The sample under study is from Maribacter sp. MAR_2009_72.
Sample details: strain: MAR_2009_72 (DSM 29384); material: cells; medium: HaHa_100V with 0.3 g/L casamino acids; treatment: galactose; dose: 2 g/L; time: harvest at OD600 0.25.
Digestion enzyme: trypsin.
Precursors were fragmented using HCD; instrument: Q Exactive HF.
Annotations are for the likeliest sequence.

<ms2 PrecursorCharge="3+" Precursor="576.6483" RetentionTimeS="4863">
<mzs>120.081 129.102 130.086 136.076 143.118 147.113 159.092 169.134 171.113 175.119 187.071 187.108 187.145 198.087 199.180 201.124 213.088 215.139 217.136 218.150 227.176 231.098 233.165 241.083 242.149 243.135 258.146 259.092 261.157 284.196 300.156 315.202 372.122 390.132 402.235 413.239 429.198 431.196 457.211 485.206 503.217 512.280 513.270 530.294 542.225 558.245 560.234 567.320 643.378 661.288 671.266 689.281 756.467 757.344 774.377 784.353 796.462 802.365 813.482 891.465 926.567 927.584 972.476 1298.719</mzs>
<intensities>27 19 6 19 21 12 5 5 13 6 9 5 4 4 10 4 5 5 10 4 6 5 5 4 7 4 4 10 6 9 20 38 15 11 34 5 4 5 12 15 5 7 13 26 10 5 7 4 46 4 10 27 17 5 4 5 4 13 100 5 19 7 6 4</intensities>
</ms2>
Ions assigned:
mz,ion
129.102,y1-H2O
130.086,y1-NH3
143.118,IG-CO internal
147.113,y1
171.113,IG internal
187.071,GE internal
199.180,II-CO internal
201.124,y2-NH3
215.139,EI-CO internal
218.150,y2
227.176,II internal
231.098,a2
241.083,b2-H2O
242.149,LQ internal
243.135,EI internal
259.092,b2
284.196,IIG internal
300.156,IGE internal
315.202,y3
372.122,b3-H2O
390.132,b3
402.235,y4
413.239,IGEI internal
431.196,EMIG internal
485.206,b4-H2O
503.217,b4
512.280,y5-H2O
513.270,y5-NH3
530.294,y5
542.225,b5-H2O
560.234,b5
643.378,y6
661.288,a6
671.266,b6-H2O
689.281,b6
756.467,y7
784.353,b7-H2O
796.462,y8-NH3
802.365,b7
813.482,y8
926.567,y9
972.476,b9
First choice: EEMIGEIIGLLQSPAK
Confidence: 99%
Elemental formula: C76H130N18O25S
Calculated mass: 1726.9175 Da
Precursor mass error: +3.2 ppm
Share of listed intensity explained: 80%
Measured neutral mass: 1726.923 Da
Stretches of unproven order: none